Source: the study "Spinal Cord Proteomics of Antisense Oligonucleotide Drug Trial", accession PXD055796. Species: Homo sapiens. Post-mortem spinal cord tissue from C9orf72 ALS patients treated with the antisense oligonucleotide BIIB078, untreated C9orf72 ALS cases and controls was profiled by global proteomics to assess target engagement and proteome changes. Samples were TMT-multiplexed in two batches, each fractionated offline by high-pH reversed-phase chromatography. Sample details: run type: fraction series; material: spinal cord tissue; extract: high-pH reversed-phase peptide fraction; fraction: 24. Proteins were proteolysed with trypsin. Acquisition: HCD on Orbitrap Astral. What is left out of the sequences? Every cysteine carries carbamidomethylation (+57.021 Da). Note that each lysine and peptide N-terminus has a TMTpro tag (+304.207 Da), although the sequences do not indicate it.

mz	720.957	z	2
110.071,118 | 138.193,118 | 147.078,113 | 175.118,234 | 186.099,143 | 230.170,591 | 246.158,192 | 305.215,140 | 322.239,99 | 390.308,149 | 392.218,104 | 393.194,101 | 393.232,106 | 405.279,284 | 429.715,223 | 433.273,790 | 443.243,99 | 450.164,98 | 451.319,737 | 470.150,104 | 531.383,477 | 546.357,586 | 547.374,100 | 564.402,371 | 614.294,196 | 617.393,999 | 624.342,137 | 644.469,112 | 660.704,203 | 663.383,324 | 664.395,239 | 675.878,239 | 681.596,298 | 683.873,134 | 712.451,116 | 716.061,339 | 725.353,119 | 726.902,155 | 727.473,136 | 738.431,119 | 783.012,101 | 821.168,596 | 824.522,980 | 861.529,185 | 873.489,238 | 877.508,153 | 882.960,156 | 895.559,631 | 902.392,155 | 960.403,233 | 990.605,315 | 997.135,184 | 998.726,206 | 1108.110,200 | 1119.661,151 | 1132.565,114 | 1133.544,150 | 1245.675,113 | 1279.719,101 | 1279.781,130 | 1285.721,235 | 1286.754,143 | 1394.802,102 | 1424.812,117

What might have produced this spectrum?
{"QLAPYLK": "confident"}

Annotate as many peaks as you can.
intact tag = 305.215, a1 = 405.279, b1 = 433.273, y1 = 451.319, b2 = 546.357, y2-17 = 547.374, y2 = 564.402, b3 = 617.393, precursor-17(2+) = 712.451, y3 = 727.473, y4 = 824.522, b5 = 877.508, y5 = 895.559, b6 = 990.605

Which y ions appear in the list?
y1, y2, y3, y4 and y5.